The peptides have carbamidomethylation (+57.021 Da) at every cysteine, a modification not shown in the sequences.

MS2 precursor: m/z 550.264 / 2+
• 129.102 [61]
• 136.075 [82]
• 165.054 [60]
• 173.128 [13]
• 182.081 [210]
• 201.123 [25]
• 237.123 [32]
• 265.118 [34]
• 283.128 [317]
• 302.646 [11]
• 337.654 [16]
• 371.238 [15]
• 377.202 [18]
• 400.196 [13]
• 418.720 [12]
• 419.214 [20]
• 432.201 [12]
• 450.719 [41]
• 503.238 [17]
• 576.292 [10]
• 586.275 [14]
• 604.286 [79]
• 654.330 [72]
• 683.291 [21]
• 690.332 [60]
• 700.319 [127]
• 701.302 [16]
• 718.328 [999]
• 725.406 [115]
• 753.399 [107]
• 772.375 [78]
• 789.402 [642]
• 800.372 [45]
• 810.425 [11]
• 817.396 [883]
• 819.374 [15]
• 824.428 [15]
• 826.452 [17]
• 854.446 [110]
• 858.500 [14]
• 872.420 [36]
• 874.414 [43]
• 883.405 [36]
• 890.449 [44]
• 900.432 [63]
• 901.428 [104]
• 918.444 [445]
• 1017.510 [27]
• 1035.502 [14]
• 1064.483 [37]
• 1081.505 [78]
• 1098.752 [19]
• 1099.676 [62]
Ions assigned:
182.08  y1 +Y
283.13  y2 +T
824.43  y7
432.20  b3 +M[+15.9949]QR
503.24  b4 +A
604.29  b5 +T
302.65  b5²⁺
718.33  b6 +N
817.40  b7 +V
918.44  b8 +T
265.12  y2-H2O
586.28  b5-H2O
654.33  b6-CH4SO
700.32  b6-H2O
701.30  b6-NH3
753.40  b7-CH4SO
800.37  b7-NH3
400.20  b7-H2O²⁺
854.45  b8-CH4SO
900.43  b8-H2O
450.72  b8-H2O²⁺
576.29  a5
690.33  a6
789.40  a7
890.45  a8
173.13  int VT-CO
201.12  int VT
136.08  Y immonium
Sequences that fit: {"M[+15.9949]QRATNVTY": "99%"}
Modifications: oxidation on M1
Bond coverage: 7 of 8
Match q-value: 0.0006
Source protein: Bifunctional 3'-phosphoadenosine 5'-phosphosulfate synthase 1 (PAPSS1, O43252)
Protein positions: 22-30
Neutral mass: 1098.513 Da

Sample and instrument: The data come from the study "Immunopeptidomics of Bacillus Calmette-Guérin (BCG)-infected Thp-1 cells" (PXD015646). Sample details: organism: Homo sapiens infected with Mycobacterium bovis BCG; strain: THP-1; material: macrophage-like cells (PMA-differentiated); treatment: infection with BCG-GFP; extract: HLA class I-bound peptides (W6/32 immunoprecipitation); fraction: pooled even HPLC fractions. The peptides under study were measured in the absence of a protease digestion step. Instrument used: Orbitrap Fusion Lumos.